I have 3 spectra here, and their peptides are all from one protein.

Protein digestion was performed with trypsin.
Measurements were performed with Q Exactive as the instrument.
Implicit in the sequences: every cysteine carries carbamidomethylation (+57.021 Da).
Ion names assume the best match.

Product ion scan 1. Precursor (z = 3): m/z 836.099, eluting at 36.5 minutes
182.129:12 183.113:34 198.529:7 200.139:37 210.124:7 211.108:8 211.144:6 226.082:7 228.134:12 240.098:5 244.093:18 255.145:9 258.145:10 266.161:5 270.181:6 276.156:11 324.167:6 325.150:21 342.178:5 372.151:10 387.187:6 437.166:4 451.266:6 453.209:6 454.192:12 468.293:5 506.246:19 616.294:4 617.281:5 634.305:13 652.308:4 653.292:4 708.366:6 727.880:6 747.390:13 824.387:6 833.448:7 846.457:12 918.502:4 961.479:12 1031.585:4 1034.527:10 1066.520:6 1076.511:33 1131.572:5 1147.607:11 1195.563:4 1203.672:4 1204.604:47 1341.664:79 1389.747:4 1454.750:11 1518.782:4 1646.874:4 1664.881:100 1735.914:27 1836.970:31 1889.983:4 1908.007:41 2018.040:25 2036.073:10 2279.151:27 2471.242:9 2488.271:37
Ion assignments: 200.139 (a2) | 210.124 (b2-H2O) | 211.108 (b2-NH3) | 211.144 (internal PL) | 226.082 (internal NE-H2O) | 228.134 (b2) | 244.093 (internal NE) | 258.145 (y2-H2O) | 266.161 (internal HK) | 276.156 (y2) | 324.167 (b3-H2O) | 325.150 (b3-NH3) | 342.178 (b3) | 372.151 (internal NEQ) | 387.187 (y3-H2O) | 453.209 (b4-H2O) | 454.192 (b4-NH3) | 506.246 (y4) | 616.294 (y5-H2O) | 617.281 (y5-NH3) | 634.305 (y5) | 652.308 (b6-H2O) | 653.292 (b6-NH3) | 727.880 (y12++) | 747.390 (y6) | 824.387 (b8-H2O) | 846.457 (y7) | 961.479 (y8) | 1034.527 (b10-H2O) | 1076.511 (y9) | 1131.572 (y20-NH3++) | 1147.607 (b11-H2O) | 1204.604 (y10) | 1341.664 (y11) | 1454.750 (y12) | 1646.874 (y14-H2O) | 1664.881 (y14) | 1735.914 (y15) | 1836.970 (y16) | 1889.983 (y17-H2O) | 1908.007 (y17) | 2018.040 (y18-H2O) | 2036.073 (y18) | 2279.151 (y20)
Proposed peptide: QVNEQATAPLIHKDDVIQTEEK
Confidence: firm, 99%

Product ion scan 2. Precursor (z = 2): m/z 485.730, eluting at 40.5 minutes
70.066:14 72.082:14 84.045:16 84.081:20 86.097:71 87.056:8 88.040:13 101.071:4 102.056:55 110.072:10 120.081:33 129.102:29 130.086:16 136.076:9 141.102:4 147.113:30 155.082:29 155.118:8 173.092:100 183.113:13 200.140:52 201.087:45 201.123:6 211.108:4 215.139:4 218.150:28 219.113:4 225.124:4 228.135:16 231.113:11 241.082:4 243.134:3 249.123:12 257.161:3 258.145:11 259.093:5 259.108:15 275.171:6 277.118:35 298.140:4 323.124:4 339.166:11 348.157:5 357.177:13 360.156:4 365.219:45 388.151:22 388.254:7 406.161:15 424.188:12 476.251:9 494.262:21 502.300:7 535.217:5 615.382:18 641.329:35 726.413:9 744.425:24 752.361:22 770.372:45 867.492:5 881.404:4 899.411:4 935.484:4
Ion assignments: 84.045 (imm. E-H2O) | 84.081 (imm. K-NH3) | 102.056 (imm. E) | 120.081 (imm. F) | 129.102 (y1-H2O) | 130.086 (y1-NH3) | 147.113 (y1) | 173.092 (a2) | 200.140 (y2-H2O) | 201.087 (b2) | 201.123 (y2-NH3) | 218.150 (y2) | 348.157 (internal EFA) | 365.219 (y3) | 388.151 (internal EEF-H2O) | 406.161 (internal EEF) | 424.188 (internal FEF) | 476.251 (y4-H2O) | 494.262 (y4) | 641.329 (y5) | 752.361 (y6-H2O) | 770.372 (y6) | 881.404 (y7-H2O) | 899.411 (y7)
Proposed peptide: AEEFEFAK
Confidence: firm, 99%
Likely interfering peptide: NLELNLQK, charge 2, m/z 486.28; its peaks: 228.135 (b2) | 275.171 (y2) | 357.177 (b3) | 388.254 (y3) | 502.300 (y4) | 615.382 (y5) | 744.425 (y6)

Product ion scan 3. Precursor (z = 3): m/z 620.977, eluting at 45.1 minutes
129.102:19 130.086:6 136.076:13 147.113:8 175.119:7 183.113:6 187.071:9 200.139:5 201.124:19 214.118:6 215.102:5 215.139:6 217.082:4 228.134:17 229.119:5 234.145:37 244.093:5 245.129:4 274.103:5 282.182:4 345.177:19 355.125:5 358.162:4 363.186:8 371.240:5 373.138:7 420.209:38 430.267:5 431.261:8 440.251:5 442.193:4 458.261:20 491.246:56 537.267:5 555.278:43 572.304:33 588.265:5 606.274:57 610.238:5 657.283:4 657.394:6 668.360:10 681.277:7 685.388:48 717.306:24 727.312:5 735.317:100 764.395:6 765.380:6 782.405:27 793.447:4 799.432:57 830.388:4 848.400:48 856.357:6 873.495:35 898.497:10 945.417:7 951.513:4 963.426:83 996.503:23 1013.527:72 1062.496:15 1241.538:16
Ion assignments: 129.102 (y1-H2O) | 130.086 (y1-NH3) | 147.113 (y1) | 187.071 (internal DA) | 200.139 (internal IN-CO) | 201.124 (internal DI-CO) | 214.118 (internal NV) | 215.102 (internal VD) | 217.082 (internal SE) | 228.134 (internal IN) | 229.119 (internal DI) | 234.145 (y2) | 244.093 (internal DAG) | 274.103 (internal GES) | 345.177 (b3) | 358.162 (internal DIE) | 363.186 (y3) | 373.138 (internal EDAG) | 420.209 (y4) | 430.267 (a4) | 440.251 (b4-H2O) | 458.261 (b4) | 491.246 (y5) | 555.278 (b5-NH3) | 572.304 (b5) | 588.265 (y6-H2O) | 606.274 (y6) | 657.394 (a6) | 668.360 (b6-NH3) | 685.388 (b6) | 717.306 (y7-H2O) | 735.317 (y7) | 782.405 (b7-NH3) | 799.432 (b7) | 830.388 (y8-H2O) | 848.400 (y8) | 898.497 (b8) | 945.417 (y9-H2O) | 963.426 (y9) | 996.503 (b9-NH3) | 1013.527 (b9) | 1062.496 (y10)
Proposed peptide: KSEINLNVDIEDAGESK
Confidence: firm, 99%

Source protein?
Uncharacterized protein (FUT82_10830, A0A0B7GVH1, Treponema phagedenis).

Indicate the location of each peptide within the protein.
KSEINLNVDIEDAGESK (255-271), AEEFEFAK (272-279), QVNEQATAPLIHKDDVIQTEEK (392-413).

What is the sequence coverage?
They cover 7% of the protein, 47 of its 692 residues.